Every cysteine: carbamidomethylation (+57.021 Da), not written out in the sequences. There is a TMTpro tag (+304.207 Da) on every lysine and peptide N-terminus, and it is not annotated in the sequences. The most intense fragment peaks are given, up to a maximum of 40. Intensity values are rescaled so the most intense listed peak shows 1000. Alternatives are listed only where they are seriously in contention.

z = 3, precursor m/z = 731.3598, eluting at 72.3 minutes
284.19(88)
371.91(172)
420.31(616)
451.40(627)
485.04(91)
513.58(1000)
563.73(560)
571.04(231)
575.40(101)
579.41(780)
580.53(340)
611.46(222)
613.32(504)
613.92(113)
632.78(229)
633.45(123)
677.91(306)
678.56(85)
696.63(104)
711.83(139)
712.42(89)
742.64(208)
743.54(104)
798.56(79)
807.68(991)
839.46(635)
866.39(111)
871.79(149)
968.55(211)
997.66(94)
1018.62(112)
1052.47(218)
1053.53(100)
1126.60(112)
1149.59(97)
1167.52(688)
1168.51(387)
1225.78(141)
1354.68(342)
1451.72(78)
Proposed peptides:
#1 STEDEGEDPWYQK	99%
Modifications: only the fixed ones
Calculated monoisotopic mass: 2191.0566 Da
Error: +0.4 ppm
Matched intensity: 58%
Cleavages seen: 7 of 12
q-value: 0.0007
Protein: Retinoschisin (Rs1, Q9Z1L4)
Protein positions: 24-36
Organism: Mus musculus
Neutral mass: 2191.058 Da
Specificity: one end was not made by the enzyme
Residues whose order the peaks leave open: S1-E5, G6-E7
Marked peaks: {"513.58": "y5²⁺", "807.68": "b11²⁺", "579.41": "y2", "1167.52": "b8", "451.40": "y1", "1168.51": "b8 13C", "580.53": "y2 13C", "571.04": "y6²⁺", "632.78": "b9²⁺", "1052.47": "b7", "742.64": "y3", "371.91": "y3²⁺", "871.79": "b12²⁺", "866.39": "b5", "743.54": "y3 13C", "575.40": "b8-H2O²⁺", "1053.53": "b7 13C", "1149.59": "b8-H2O", "798.56": "b11-H2O²⁺"}

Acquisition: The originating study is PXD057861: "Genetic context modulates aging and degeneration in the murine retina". Biological source: Mus musculus. Digestion: trypsin. How were the spectra acquired? On Orbitrap Eclipse, using CID. MS2 resolution: low (0.5 m/z tolerance).